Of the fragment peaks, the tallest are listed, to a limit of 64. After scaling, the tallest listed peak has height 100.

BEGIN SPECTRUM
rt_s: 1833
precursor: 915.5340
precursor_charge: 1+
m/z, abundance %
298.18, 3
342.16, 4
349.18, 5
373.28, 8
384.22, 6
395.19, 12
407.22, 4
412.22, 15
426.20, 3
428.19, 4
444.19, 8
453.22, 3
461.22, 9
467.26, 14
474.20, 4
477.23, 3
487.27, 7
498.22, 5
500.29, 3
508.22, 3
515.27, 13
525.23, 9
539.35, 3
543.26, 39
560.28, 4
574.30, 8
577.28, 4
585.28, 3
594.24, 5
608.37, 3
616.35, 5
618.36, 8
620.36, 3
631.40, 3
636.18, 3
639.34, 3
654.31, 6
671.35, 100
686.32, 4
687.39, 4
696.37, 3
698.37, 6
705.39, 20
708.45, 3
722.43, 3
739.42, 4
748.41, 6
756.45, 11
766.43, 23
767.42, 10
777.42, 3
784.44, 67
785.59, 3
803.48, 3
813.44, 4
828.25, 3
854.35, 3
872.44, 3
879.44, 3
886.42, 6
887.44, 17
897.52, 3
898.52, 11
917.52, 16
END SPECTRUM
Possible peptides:
#1 PLSNMKIL (near certain, 99%)
Mods: none; Intensity explained: 62%; Bonds covered: 6 of 7; Protein: Poly [ADP-ribose] polymerase 1 (PARP1, P09874); Taxon: Homo sapiens; Precursor neutral mass: 914.527 Da; Stretches of unproven order: P1-L2
Annotated peaks: 298.18 (b3), 373.28 (y3), 384.22 (a4), 395.19 (b4-NH3), 412.22 (b4), 461.22 (int(SNMK)), 487.27 (int(NMKI)), 515.27 (a5), 543.26 (b5), 618.36 (y5), 671.35 (b6), 687.39 (y6-H2O), 705.39 (y6), 756.45 (a7), 766.43 (b7-H2O), 767.42 (b7-NH3), 784.44 (b7), 897.52 (prec-H2O)

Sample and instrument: Organism: Homo sapiens. The sample: material: pancreatic islets; clinical group: non-diabetic donor; treatment: none (untreated); extract: HLA class I-bound peptides (W6/32 immunoprecipitation). Data were acquired on peptides that had not been treated with a protease. The spectra were recorded on timsTOF SCP.